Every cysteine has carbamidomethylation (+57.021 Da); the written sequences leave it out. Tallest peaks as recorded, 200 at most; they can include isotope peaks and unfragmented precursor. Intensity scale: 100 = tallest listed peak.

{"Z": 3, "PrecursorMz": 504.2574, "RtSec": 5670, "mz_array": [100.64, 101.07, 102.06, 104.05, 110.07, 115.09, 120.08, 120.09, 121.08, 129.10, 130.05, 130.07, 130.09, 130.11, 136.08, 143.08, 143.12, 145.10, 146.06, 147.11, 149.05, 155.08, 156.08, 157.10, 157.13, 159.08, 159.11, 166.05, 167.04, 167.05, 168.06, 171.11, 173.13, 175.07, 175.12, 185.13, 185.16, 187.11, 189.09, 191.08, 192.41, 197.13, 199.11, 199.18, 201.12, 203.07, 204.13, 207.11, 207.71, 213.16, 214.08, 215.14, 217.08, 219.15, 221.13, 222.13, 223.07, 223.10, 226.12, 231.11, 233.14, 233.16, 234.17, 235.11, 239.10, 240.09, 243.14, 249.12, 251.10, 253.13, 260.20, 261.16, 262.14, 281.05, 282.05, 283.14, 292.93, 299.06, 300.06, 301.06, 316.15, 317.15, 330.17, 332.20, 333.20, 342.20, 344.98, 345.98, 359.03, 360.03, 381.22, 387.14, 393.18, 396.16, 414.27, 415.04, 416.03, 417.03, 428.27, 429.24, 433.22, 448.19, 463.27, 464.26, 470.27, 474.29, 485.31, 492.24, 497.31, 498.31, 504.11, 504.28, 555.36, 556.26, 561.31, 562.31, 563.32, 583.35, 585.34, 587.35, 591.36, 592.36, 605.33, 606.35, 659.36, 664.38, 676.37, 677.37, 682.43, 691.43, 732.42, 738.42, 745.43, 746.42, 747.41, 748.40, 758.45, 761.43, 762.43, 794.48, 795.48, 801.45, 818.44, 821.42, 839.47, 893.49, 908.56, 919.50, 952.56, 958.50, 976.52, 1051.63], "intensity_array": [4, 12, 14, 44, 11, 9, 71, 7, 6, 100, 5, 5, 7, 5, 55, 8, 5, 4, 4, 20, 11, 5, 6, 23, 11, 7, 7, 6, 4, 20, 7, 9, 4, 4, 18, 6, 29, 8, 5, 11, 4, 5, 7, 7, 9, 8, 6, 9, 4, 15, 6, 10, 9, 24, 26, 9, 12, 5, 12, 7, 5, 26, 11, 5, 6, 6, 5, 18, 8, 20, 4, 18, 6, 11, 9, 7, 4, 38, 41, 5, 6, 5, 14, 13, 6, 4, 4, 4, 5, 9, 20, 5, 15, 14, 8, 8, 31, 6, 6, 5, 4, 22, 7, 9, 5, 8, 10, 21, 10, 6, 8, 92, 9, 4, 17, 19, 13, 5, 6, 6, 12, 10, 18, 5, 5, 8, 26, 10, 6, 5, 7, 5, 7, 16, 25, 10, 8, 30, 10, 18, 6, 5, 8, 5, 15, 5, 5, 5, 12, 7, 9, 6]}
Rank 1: GVGSSFGTAAAIVMDK, probability 0.99
Modifications: none
Molecular formula: C65H107N17O22S
Theoretical neutral mass: 1509.7497 Da
Precursor error: +0.4 ppm
Explained intensity: 24%
Backbone bonds with an ion: 12 of 15
Precursor neutral mass: 1509.750 Da
Fragment matches:
104.05 → Imm-M
120.08 → Imm-F
121.08 → Imm-F M+1
129.10 → a_2+
130.09 → y_1-NH3+
147.11 → y_1+
157.10 → b_2+
262.14 → y_2+
283.14 → b_4-H2O+
393.18 → y_3+
433.22 → y_13+++
492.24 → y_4+
605.33 → y_5+
659.36 → y_6-NH3+
676.37 → y_6+
677.37 → y_6+ M+1
747.41 → y_7+
818.44 → y_8+
919.50 → y_9+
958.50 → y_10-H2O+
976.52 → y_10+

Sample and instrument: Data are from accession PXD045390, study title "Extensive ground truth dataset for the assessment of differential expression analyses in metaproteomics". Proteolysis: trypsin. Fragmentation: HCD; instrument: Orbitrap Exploris 480.